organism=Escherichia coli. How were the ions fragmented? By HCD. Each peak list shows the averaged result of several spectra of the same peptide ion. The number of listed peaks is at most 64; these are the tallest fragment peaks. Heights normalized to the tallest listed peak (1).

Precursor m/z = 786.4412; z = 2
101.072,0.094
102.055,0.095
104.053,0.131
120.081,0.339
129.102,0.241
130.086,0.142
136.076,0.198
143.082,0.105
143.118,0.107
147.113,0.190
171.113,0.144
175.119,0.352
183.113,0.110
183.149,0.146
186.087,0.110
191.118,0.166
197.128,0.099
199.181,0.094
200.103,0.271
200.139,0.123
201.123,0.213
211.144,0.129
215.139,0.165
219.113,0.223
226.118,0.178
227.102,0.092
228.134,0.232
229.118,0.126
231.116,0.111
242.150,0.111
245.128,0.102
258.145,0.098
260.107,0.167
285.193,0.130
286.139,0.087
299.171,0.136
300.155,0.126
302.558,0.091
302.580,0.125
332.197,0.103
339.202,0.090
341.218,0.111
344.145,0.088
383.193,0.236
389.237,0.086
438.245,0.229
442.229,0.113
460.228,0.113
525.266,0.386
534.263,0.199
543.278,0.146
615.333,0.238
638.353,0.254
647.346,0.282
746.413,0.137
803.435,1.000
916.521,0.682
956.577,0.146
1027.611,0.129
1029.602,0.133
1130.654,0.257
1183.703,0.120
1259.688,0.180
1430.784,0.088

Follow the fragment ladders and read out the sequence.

Precursor: m/z 786.4412; charge: 2+; neutral mass: 1570.868 Da.

Reading the y ions from the C-terminus, with water plus a proton (19.018) as the start:
y1 175.119: +156.101 = R
y? 534.263: +359.144 = an unread stretch
y? 647.346: +113.083 = L/I
y? 746.413: +99.067 = V
y? 803.435: +57.022 = G
y? 916.521: +113.086 = L/I
y? 1029.602: +113.081 = L/I
y? 1130.654: +101.052 = T
y? 1259.688: +129.034 = E
Mass difference, last y ion to MH+: 312.19 = a mass that would fit R + R

b series from the N-terminal end, starting value H+ (1.007):
b? 143.082: +142.075 = a mass that would fit A + A
b? 200.103: +57.021 = G
b? 442.229: +242.126 = possibly E + L/I, or K + N (order not shown)
b? 543.278: +101.049 = T

Given the precursor mass, the b ion at 200.103 and the y ion at 1259.688 break bonds that are 113.09 apart: L/I

That gives [142.075 Da]GLETLLGVL[359.144 Da]R; these steps do not settle the rest. L = Leu or Ile.

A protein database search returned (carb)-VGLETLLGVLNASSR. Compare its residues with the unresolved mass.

- (carb)-V: calculated 142.074, observed 142.075
- NASS: calculated 359.144, observed 359.144
The peptide's calculated mass is 1570.868 Da.

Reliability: confident, 99%
Annotated peaks:
| m/z | ion |
|---|---|
| 175.119 | y1 |
| 534.263 | y5 |
| 647.346 | y6 |
| 746.413 | y7 |
| 803.435 | y8 |
| 916.521 | y9 |
| 1029.602 | y10 |
| 1130.654 | y11 |
| 1259.688 | y12 |
| 143.082 | b1 |
| 200.103 | b2 |
| 442.229 | b4 |
| 543.278 | b5 |
| 525.266 | b5-H2O |
| 638.353 | b6-H2O |
| 285.193 | a3 |
| 143.118 | int. GL-CO |
| 171.113 | int. GL |
| 186.087 | int. NA |
| 197.128 | int. TL-H2O |
| 200.139 | int. LN-CO |
| 215.139 | int. TL |
| 228.134 | int. LN |
| 299.171 | int. LNA |
| 300.155 | int. GLE |
| 102.055 | imm E |